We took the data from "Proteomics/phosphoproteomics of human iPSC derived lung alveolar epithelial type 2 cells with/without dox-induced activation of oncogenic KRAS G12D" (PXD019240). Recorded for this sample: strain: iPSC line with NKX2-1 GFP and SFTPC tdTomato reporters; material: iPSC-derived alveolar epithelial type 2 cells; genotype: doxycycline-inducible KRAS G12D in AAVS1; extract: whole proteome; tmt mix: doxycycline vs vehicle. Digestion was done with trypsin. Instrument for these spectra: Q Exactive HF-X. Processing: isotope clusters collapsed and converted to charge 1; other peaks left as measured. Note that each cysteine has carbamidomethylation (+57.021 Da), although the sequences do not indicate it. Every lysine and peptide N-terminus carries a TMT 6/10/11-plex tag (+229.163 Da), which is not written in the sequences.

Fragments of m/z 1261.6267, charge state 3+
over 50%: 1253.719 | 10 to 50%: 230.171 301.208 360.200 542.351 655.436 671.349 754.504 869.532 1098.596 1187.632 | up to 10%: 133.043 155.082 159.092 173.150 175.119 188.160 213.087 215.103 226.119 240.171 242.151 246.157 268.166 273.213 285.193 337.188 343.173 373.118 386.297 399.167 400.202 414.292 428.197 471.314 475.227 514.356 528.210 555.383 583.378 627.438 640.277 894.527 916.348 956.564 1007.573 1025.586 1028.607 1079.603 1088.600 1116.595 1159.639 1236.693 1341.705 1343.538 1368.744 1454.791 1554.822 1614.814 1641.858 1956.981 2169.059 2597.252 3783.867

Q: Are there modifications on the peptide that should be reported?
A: No modifications to list.

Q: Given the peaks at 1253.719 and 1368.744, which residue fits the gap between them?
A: The gap is 115.025, which matches aspartate (D), residue mass 115.027.

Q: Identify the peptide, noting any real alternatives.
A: ALGALVDSCAPGLCPDWESWDPQKPVDNAR
Chance of being right: 99%
Also possible: n/a

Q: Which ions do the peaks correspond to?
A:
immonium C(cam): 133.043
int PG: 155.082
immonium W: 159.092
y1: 175.119
int PD: 213.087
int VD: 215.103
int PQ: 226.119
whole tag: 230.171
int LGA: 242.151
y2: 246.157
int PGL: 268.166
a1: 273.213
b1: 301.208
y3-NH3: 343.173
y3: 360.200
int CPD: 373.118
a2: 386.297
int PDW: 399.167
b2: 414.292
int PGLC: 428.197
b3: 471.314
y4: 475.227
a4: 514.356
int PDWE: 528.210
b4: 542.351
int PQK: 583.378
a5: 627.438
int PGLCPD: 640.277
b5: 655.436
y6: 671.349
b6: 754.504
b7: 869.532
int PQKPVD: 894.527
b8: 956.564
y7: 1028.607
a9: 1088.600
b9: 1116.595
a10: 1159.639
b10: 1187.632
y9-NH3: 1236.693
y9: 1253.719
b12: 1341.705
y10: 1368.744
b13: 1454.791
y11: 1554.822
b14: 1614.814
y12: 1641.858
y14: 1956.981
y16: 2169.059

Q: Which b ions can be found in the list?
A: b1, b2, b3, b4, b5, b6, b7, b8, b9, b10, b12, b13 and b14.

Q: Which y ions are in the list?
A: y1, y2, y3, y4, y6, y7, y9, y10, y11, y12, y14 and y16.

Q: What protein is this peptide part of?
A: Filamin-B (FLNB, O75369), residues 170 to 199.